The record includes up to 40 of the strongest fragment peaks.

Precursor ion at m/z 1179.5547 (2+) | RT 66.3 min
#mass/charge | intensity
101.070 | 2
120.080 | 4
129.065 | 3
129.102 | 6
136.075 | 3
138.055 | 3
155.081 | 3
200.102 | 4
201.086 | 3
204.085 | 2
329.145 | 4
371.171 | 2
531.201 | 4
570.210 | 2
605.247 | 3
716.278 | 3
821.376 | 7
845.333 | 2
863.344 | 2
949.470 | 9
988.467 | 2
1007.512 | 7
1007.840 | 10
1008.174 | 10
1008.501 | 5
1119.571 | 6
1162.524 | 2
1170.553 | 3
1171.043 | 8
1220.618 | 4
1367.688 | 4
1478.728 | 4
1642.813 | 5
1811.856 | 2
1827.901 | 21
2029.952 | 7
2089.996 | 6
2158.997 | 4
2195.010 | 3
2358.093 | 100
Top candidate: AGAESDGQFQFTGIKKYFNSY - 99%
PTMs: none | Calculated mass: 2357.0964 Da | Intensity explained: 80% | Bond coverage: 13 of 20 | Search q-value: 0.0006 | Protein match: ATP synthase F(0) complex subunit k, mitochondrial (Atp5mk, Q78IK2) | Taxon: Mus musculus | Measured neutral mass: 2357.095 Da | Order not shown by the fragments: A1-G2, S5-D6, G7-Q8, G13-I14, K16-F18, S20-Y21
Annotation: 2358.093 -> precursor; 1827.901 -> y15; 949.470 -> y7; 1171.043 -> precursor-NH3²⁺; 2029.952 -> y17; 821.376 -> y6; 2089.996 -> b19; 1119.571 -> y9; 1642.813 -> y13; 120.080 -> Imm-F; 200.102 -> b3; 1478.728 -> y12-NH3; 1220.618 -> y10; 1367.688 -> y11; 329.145 -> b4; 531.201 -> b6; 2158.997 -> y18; 1170.553 -> precursor-H2O²⁺; 129.065 -> b2; 201.086 -> AE internal; 136.075 -> Imm-Y; 716.278 -> b8; 863.344 -> b9; 1811.856 -> b17-NH3; 845.333 -> b9-H2O; 570.210 -> b7-H2O; 101.070 -> a2; 988.467 -> b18²⁺

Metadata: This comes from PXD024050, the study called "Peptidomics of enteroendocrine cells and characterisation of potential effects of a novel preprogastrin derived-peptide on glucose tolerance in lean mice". Organism(s): Mus musculus. Undigested sample; no protease applied. The instrument was Q Exactive.